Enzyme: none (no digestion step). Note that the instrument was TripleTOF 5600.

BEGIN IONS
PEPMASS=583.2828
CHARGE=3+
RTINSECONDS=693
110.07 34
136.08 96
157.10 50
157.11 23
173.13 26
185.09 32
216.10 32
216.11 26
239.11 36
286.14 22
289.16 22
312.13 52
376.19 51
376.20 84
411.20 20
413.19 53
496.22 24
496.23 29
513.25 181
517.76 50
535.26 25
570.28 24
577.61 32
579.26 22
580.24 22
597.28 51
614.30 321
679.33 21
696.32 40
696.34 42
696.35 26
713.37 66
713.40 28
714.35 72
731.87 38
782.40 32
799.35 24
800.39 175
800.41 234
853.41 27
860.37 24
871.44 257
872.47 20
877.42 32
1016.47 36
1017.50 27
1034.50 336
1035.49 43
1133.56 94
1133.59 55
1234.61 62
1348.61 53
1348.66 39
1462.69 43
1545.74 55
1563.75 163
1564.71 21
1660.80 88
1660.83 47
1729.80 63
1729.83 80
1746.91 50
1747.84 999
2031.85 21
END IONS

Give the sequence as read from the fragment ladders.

Precursor m/z 583.2828, charge 3+, neutral mass 1746.827 Da.

y ladder, read from the C-terminal end, beginning with water plus a proton (19.018):
y2 289.16: +270.14 = possibly N + R
y3 376.20: +87.04 = S
y4 513.25: +137.05 = H
y5 614.30: +101.05 = T
y6 713.37: +99.07 = V
y7 800.41: +87.04 = S
y8 871.44: +71.03 = A
y9 1034.50: +163.06 = Y
y10 1133.56: +99.06 = V
y11 1234.61: +101.05 = T
y12 1348.66: +114.05 = N
y13 1462.69: +114.03 = N
y14 1563.75: +101.06 = T
y15 1660.80: +97.05 = P
From: last y ion; to: whole peptide (MH+); difference: 87.03 = S

b series (read from the N-terminus; start 1.007, a proton):
b2 185.09: +184.08 = possibly P + S
b3 286.14: +101.05 = T
b ion 714.35: +428.21 = a gap, left open
b ion 877.42: +163.07 = Y
b ion 1035.49: +158.07 = possibly A + S, or G + T

Combined: SPTNNTVYASVTHS{270.14}. These steps give only the mass of each gap.

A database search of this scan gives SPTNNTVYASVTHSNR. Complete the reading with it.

- NR: calculated 270.144, observed 270.14
Peptide mass: 1746.829 Da (calculated).

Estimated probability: 99%
Ion assignments:
y2	289.16
y3	376.20
y4	513.25
y5	614.30
y6	713.37
y7	800.41
y8	871.44
y9	1034.50
y9^2	517.76
y10	1133.56
y11	1234.61
y12	1348.66
y13	1462.69
y13^2	731.87
y14	1563.75
y15	1660.80
b2	185.09
b3	286.14
b7	714.35
b8	877.42
b10	1035.49
y1-H2O	157.11
y5-NH3	597.28
y7-H2O	782.40
y14-H2O	1545.74
b5-H2O	496.22
b7-H2O	696.34
b8-NH3	860.37
a2	157.10
prec-NH3^3	577.61
prec	1747.84
internal TN	216.10
internal TH	239.11
imm(H)	110.07
imm(Y)	136.08